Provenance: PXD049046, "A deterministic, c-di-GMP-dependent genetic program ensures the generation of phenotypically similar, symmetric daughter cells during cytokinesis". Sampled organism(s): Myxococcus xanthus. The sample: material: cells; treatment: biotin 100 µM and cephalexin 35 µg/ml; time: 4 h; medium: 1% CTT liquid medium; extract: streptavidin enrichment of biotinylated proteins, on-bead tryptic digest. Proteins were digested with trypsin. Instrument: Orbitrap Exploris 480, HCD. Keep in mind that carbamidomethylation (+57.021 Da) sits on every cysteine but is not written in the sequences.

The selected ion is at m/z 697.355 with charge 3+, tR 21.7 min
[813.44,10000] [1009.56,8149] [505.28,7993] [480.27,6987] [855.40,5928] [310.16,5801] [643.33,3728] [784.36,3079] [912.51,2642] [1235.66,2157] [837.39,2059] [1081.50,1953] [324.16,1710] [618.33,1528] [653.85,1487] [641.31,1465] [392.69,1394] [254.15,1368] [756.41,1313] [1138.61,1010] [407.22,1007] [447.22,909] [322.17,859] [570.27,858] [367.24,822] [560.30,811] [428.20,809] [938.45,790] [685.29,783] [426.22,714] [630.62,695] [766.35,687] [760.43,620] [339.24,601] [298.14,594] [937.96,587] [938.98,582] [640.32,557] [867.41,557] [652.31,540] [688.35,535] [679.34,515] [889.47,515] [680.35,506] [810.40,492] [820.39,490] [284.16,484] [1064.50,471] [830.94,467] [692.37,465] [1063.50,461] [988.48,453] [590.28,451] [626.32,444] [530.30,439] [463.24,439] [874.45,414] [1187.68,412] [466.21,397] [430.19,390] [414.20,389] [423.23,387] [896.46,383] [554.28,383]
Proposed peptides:
  VDSQK(bio)APEPVGLYPHAR	very likely, 90%
Molecular formula: C93H144N26O27S; Calculated mass: 2089.0415 Da; Share of listed intensity explained: 76%; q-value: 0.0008
Explained peaks:
ion	m/z
int PVG	254.15
int APE	298.14
y(5)(2+)	322.17
int PEP	324.16
b(5)(2+)	392.69
y(7)(2+)	407.22
int PEPV	423.23
int K(bio)A	426.22
b(6)(2+)	428.20
y(4)-NH3	463.24
y(4)	480.27
y(9)(2+)	505.28
int PVGLY	530.30
int SQK(bio)	570.27
y(11)(2+)	618.33
int SQK(bio)A	641.31
y(5)	643.33
int K(bio)APE	652.31
y(12)(2+)	653.85
y(6)	756.41
b(5)-H2O	766.35
b(5)	784.36
y(7)	813.44
y(13)(2+)	830.94
b(6)-H2O	837.39
b(6)	855.40
y(8)	912.51
y(9)	1009.56
b(8)	1081.50
y(10)	1138.61
y(11)	1235.66